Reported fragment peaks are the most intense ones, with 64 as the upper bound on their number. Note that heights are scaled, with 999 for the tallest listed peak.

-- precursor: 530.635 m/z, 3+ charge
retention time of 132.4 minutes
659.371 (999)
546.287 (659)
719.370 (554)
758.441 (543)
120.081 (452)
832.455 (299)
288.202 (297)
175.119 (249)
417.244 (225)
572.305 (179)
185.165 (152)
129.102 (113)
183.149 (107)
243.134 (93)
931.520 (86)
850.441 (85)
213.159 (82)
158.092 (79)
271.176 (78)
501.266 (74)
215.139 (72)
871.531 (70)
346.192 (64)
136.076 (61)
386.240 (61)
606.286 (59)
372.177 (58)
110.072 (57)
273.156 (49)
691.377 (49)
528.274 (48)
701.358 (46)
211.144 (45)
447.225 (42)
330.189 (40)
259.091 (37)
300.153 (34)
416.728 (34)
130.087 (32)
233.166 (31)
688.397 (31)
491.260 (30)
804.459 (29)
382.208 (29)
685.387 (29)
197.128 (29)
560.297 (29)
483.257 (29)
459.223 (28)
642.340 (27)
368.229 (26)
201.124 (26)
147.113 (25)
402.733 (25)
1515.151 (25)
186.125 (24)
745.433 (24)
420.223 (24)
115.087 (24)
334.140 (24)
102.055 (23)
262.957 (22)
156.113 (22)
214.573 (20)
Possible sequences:
  SGKLDAFLVLEQ(deam)LR: high
Chemical formula: C72H120N18O22
Explained intensity: 84%
Bond coverage: 11 of 13
Protein match: Myosin-11 (Myh11, O08638)
Protein positions: 687-700
Species: Mus musculus
Neutral mass: 1588.883 Da
Order not shown by the fragments: S1-K3
Identified fragments:
- 102.055: E immonium
- 120.081: F immonium
- 158.092: y(1)-NH3+
- 175.119: y(1)+
- 185.165: internal LV-CO
- 186.125: internal GK
- 213.159: internal LV
- 215.139: internal LE-CO
- 243.134: internal LE
- 259.091: internal EQ(deam)
- 271.176: y(2)-NH3+
- 273.156: b(3)+
- 288.202: y(2)+
- 300.153: internal LDA
- 330.189: y(5)++
- 334.140: internal DAF
- 368.229: b(4)-H2O+
- 372.177: internal LEQ(deam)
- 386.240: b(4)+
- 416.728: b(8)++
- 417.244: y(3)+
- 447.225: internal LDAF
- 483.257: b(5)-H2O+
- 501.266: b(5)+
- 528.274: y(4)-H2O+
- 546.287: y(4)+
- 572.305: b(6)+
- 642.340: y(5)-NH3+
- 659.371: y(5)+
- 691.377: a(7)+
- 701.358: b(7)-H2O+
- 719.370: b(7)+
- 758.441: y(6)+
- 804.459: a(8)+
- 832.455: b(8)+
- 871.531: y(7)+
- 931.520: b(9)+

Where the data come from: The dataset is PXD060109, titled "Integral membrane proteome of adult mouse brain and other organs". Derived from Mus musculus. Sample details: genotype: wild type; material: bladder; extract: integral membrane fraction (carbonate-extracted); time: adult. Proteins were subjected to digestion with trypsin.